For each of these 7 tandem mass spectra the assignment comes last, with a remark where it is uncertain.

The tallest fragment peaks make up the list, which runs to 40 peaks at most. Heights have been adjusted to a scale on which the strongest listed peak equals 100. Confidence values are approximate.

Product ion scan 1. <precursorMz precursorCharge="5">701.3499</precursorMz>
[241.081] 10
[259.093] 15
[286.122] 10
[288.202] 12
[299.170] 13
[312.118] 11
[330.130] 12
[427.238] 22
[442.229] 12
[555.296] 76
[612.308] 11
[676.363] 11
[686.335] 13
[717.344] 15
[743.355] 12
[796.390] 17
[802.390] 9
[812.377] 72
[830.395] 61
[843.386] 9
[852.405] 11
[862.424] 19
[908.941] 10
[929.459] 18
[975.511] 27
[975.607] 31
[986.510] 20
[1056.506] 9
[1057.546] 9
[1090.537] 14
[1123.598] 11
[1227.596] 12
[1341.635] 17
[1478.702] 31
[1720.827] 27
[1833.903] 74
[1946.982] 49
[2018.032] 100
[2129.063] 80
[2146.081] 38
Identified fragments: nothing assigned
Putative peptide: no peptide assigned

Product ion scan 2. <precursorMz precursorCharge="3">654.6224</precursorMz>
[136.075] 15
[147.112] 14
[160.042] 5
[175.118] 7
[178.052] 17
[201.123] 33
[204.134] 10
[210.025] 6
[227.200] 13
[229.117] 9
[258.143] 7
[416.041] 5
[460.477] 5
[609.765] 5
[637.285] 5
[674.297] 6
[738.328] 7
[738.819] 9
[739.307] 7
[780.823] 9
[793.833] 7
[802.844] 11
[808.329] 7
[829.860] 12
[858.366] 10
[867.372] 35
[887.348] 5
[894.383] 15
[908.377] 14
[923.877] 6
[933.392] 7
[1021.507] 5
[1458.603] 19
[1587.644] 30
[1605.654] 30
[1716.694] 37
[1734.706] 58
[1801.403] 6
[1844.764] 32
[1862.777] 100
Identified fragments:
147.112 y(1) +K
738.328 y(11)²⁺
802.844 y(12)²⁺ +E
867.372 y(13)²⁺ +E
1862.777 y(14) +E
229.117 b(2) +VE
808.329 b(12)²⁺
908.377 b(14)²⁺ +AE
258.143 y(2)-H2O
1458.603 y(11)-NH3
1587.644 y(12)-NH3
793.833 y(12)-H2O²⁺
1716.694 y(13)-NH3
858.366 y(13)-H2O²⁺
1844.764 y(14)-H2O
201.123 a(2)
136.075 imm Y
Putative peptide: VEEEEERC[Carbamidomethyl]QYLQAEK, carrying a sodium ion in place of a proton (+21.982 Da) at an undetermined site
Posterior probability: 40%
Other candidates: none found

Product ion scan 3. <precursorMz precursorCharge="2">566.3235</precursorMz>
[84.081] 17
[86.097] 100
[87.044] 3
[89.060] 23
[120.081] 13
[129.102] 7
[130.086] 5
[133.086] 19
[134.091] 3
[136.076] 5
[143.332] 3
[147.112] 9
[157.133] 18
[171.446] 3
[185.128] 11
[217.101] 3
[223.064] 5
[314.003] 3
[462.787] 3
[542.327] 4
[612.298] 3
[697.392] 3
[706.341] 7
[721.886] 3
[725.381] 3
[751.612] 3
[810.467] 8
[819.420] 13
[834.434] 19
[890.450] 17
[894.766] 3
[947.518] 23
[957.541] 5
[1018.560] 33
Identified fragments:
147.112 y(1) +K
834.434 y(6)
947.518 y(7) +I
1018.560 y(8) +A
185.128 b(2) +IA
612.298 b(5) +IYE[Cation:Na]
725.381 b(6) +L
129.102 y(1)-H2O
130.086 y(1)-NH3
157.133 a(2)
697.392 a(6)
84.081 imm K-NH3
86.097 imm L/I
120.081 imm F
136.076 imm Y
Putative peptide: IAIYELLFK plus a sodium ion in place of a proton (+21.982 Da), site not determined
Posterior probability: 90%
Other candidates: none found

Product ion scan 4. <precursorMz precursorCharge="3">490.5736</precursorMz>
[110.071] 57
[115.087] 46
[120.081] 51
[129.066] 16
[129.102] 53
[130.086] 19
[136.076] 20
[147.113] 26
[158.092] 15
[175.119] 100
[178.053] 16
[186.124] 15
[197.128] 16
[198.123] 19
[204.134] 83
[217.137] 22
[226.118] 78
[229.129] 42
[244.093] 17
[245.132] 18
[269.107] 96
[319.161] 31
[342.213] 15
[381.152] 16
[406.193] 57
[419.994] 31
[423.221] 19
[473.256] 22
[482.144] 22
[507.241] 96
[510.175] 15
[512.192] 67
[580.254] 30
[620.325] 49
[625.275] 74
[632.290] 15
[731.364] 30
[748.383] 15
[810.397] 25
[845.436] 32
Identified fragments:
147.113 y(1) +K
204.134 y(2) +G
319.161 y(3) +D
406.193 y(4) +S
507.241 y(5) +T
620.325 y(6) +I
748.383 y(7) +Q
845.436 y(8) +P
423.221 y(8)²⁺
269.107 b(2) +MH
512.192 b(4) +N[Deamidated]Q
625.275 b(5) +I
129.102 y(1)-H2O
130.086 y(1)-NH3
186.124 y(2)-H2O
731.364 y(7)-NH3
198.123 PQ-CO internal
226.118 PQ internal
244.093 N[Deamidated]Q internal
381.152 HN[Deamidated]Q internal
110.071 imm H
Putative peptide: MHN[Deamidated]QIPQITSDGK
Posterior probability: 85%
Other candidates: MHNQ[Deamidated]IPQITSDGK, probability 15%
The peaks do not settle the modification site.
Mods: deamidation on N3
Monoisotopic mass: 1468.6980 Da
Error: +0.6 ppm
Cleavages seen: 10 of 12
Residues the ladder does not order: M1-H2, N3-Q4

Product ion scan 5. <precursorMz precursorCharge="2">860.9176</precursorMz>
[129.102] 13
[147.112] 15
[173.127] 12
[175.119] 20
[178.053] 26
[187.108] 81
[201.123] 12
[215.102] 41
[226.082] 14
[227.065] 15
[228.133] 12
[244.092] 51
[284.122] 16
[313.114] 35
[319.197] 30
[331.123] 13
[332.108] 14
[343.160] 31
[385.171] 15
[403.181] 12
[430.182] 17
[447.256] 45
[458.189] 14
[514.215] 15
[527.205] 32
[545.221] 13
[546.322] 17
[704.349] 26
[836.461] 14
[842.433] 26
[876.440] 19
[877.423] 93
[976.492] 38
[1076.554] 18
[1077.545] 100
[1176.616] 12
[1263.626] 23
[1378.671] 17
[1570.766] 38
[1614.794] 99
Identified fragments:
147.112 y(1) +K
319.197 y(3) +TA
447.256 y(4) +Q
546.322 y(5) +V
877.423 y(8) +SN[Deamidated]E
976.492 y(9) +V
1077.545 y(10) +T
1176.616 y(11) +V
1263.626 y(12) +S
1378.671 y(13) +D
215.102 b(2) +DV
343.160 b(3) +Q
458.189 b(4) +D
545.221 b(5) +S
129.102 y(1)-H2O
201.123 y(2)-NH3
527.205 b(5)-H2O
187.108 a(2)
228.133 VQ internal
244.092 QD internal
313.114 QDS-H2O internal
331.123 QDS internal
332.108 SN[Deamidated]E internal
403.181 DSVT internal
Putative peptide: DVQDSVTVSN[Deamidated]EVQTAK
Posterior probability: 95%
Other candidates: none found
Mods: deamidation on N10
Monoisotopic mass: 1719.8163 Da
Error: +2.5 ppm
Cleavages seen: 11 of 15
Residues the ladder does not order: D1-V2, S9-E11, T14-A15

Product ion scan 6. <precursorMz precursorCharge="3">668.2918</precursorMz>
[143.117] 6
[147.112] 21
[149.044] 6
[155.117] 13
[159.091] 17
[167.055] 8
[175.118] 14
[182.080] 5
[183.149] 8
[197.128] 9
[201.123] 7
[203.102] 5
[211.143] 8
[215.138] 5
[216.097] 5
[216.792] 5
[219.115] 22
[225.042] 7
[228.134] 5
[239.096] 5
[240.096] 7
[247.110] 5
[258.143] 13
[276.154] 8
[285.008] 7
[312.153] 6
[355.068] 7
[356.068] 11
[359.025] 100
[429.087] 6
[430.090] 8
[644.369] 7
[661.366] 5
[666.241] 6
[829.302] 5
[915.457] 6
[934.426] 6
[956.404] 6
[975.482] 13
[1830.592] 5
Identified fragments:
147.112 y(1) +K
276.154 y(2) +E
956.404 y(8)
247.110 b(2) +M[Oxidation]V
258.143 y(2)-H2O
219.115 a(2)
159.091 imm W
Putative peptide: M[Oxidation]VSDINNAWGC[Carbamidomethyl]LEQAEK + a sodium ion in place of a proton (+21.982 Da) (site open)
Posterior probability: 40%
Other candidates: none found

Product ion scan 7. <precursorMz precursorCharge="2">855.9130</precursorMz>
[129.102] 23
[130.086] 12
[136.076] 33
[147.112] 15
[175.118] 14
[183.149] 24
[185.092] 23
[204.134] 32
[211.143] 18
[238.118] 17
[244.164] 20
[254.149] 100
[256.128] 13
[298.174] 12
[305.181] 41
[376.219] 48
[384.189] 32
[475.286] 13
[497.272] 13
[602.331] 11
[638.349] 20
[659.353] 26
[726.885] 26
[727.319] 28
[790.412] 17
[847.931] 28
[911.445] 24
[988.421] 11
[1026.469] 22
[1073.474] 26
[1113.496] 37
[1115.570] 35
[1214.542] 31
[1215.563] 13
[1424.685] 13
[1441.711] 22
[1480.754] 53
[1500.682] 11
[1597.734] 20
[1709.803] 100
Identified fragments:
147.112 y(1) +K
204.134 y(2) +G
305.181 y(3) +T
376.219 y(4) +A
475.286 y(5) +V
638.349 y(6) +Y
911.445 y(9) +GTD
1026.469 y(10) +N[Deamidated]
1113.496 y(11) +S
1214.542 y(12) +T
1500.682 y(15) +SAQ
1597.734 y(16) +P
211.143 b(2) +LP
298.174 b(3) +S
497.272 b(5) +AQ
1073.474 b(11)
129.102 y(1)-H2O
130.086 y(1)-NH3
183.149 a(2)
185.092 PS internal
238.118 PSA-H2O internal
256.128 PSA internal
384.189 PSAQ internal
136.076 imm Y
Putative peptide: LPSAQTSN[Deamidated]GTDYVATGK
Posterior probability: 99%
Other candidates: none found
Mods: deamidation on N8
Monoisotopic mass: 1709.8108 Da
Error: +0.4 ppm
Cleavages seen: 13 of 16
Residues the ladder does not order: A4-Q5, G9-D11

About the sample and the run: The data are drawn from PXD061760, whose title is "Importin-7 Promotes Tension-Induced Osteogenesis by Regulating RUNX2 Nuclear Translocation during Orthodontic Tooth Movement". The sample under study is from Rattus norvegicus. Cleaved with trypsin. Instrument used: Q Exactive. Fragment m/z values are singly charged equivalents where a charge could be assigned, and as recorded otherwise.